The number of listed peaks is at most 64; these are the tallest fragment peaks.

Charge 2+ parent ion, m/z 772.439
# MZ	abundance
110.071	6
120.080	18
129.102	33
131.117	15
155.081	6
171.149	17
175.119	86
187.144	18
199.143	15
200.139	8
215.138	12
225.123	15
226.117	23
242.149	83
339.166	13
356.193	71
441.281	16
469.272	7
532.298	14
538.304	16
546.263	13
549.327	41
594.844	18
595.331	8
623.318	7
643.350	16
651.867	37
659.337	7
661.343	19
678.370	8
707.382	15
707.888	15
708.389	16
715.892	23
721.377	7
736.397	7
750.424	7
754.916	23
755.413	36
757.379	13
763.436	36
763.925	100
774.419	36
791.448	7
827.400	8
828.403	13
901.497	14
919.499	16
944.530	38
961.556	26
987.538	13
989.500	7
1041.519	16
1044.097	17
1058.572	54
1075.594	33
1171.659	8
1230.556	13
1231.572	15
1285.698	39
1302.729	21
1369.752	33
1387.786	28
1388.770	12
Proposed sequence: LQNINGIIEAFRR (confident, 99%)
Modified residues: none; Theoretical neutral mass: 1542.8631 Da; Matched intensity: 69%; Bonds covered: 9 of 12; Protein: Cornulin (CRNN, Q9UBG3); Protein positions: 5-17; Species: Homo sapiens
What each peak is: 763.925 [p-NH3(2+)]; 175.119 [y1]; 242.149 [b2]; 356.193 [b3]; 1058.572 [y9-NH3]; 549.327 [y4]; 1285.698 [y11-NH3]; 944.530 [y8-NH3]; 651.867 [y11(2+)]; 774.419 [y6-NH3]; 763.436 [p-H2O(2+)]; 1075.594 [y9]; 1369.752 [b12]; 961.556 [y8]; 715.892 [y12(2+)]; 1302.729 [y11]; 661.343 [y5-NH3]; 594.844 [y10(2+)]; 120.080 [Imm-F]; 538.304 [y9(2+)]; 643.350 [y11-NH3(2+)]; 708.389 [y12-NH3(2+)+2i]; 441.281 [a4]; 225.123 [b2-NH3]; 707.888 [y12-NH3(2+)+i]; 707.382 [y12-NH3(2+)]; 532.298 [y4-NH3]; 339.166 [b3-NH3]; 1171.659 [y10-NH3]; 678.370 [y5]; 623.318 [b6-NH3]; 469.272 [b4]; 791.448 [y6]; 736.397 [b7-NH3]

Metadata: This sample is of Homo sapiens origin. Fragment ions were generated by HCD.